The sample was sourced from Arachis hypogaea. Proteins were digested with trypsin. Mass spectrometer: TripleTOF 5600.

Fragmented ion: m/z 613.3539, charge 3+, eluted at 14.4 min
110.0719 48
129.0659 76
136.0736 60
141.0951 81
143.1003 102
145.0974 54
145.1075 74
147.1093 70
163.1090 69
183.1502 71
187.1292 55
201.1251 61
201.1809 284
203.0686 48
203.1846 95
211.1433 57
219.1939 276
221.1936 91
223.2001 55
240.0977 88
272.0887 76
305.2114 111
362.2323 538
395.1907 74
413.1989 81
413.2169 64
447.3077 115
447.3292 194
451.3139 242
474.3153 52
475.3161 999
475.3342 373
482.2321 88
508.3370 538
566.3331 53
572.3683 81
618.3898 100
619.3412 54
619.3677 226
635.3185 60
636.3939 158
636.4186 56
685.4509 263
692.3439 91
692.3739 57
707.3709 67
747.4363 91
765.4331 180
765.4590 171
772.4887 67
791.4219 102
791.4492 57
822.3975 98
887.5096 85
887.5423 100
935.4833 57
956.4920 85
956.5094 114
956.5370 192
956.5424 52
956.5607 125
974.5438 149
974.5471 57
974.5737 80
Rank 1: [iTRAQ8plex]-GIPLSDSVEQGK[iTRAQ8plex] (confidence 99%)
Mods: an iTRAQ 8-plex tag on the N-terminus and an iTRAQ 8-plex tag on K12; Elemental formula: C66[13C]14H136N20[15N]2O26; Calculated mass: 1837.0407 Da; Explained intensity: 46%; Bonds covered: 11 of 11; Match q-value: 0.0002; Protein match: Uncharacterized protein (Ahy_A04g020840, A0A445DIP1)
Peak identities:
- internal IP-28, 183.15
- internal IP, 211.14
- whole tag, 305.21
- b1, 362.23
- internal PLSD, 413.20
- y1, 451.31
- b2, 475.32
- y2, 508.34
- b3, 572.37
- y3-17, 619.37
- y3, 636.39
- b4, 685.45
- y4, 765.43
- b5, 772.49
- b6, 887.51
- b7-18, 956.54
- b7, 974.55